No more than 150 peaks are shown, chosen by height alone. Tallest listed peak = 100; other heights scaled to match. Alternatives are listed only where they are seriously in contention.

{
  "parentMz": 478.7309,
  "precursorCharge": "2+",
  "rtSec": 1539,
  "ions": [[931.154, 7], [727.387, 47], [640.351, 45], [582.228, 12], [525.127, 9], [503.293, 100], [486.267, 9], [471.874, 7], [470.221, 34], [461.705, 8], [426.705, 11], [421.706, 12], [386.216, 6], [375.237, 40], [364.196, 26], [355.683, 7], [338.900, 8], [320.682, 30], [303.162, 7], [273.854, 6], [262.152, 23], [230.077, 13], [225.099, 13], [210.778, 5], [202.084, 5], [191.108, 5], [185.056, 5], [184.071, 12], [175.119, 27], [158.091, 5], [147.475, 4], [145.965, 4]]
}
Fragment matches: {"158.091": "y1-NH3", "175.119": "y1", "202.084": "a2", "225.099": "internal-SH", "230.077": "b2", "262.152": "y2", "320.682": "y5^2+", "355.683": "y6-NH3^2+", "364.196": "y6^2+", "375.237": "y3", "421.706": "y7^2+", "470.221": "p-NH3^2+", "486.267": "y4-NH3", "503.293": "y4", "582.228": "b5", "640.351": "y5", "727.387": "y6"}
Call: NDSHQLSR
How sure: very strong
Modified residues: none; Elemental formula: C37H61N15O15; Calculated monoisotopic mass: 955.4472 Da; Precursor error: +0.1 ppm; Backbone bonds with an ion: 7 of 7; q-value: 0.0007; Neutral mass: 955.447 Da; Cleavage: one end was not made by the enzyme; Residues whose order the peaks leave open: none

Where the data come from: Taxonomy: Arabidopsis thaliana. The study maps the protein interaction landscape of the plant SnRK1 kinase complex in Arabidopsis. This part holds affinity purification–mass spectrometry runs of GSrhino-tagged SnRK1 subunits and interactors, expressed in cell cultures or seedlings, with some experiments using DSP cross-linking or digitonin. The protein sample was treated with trypsin for digestion.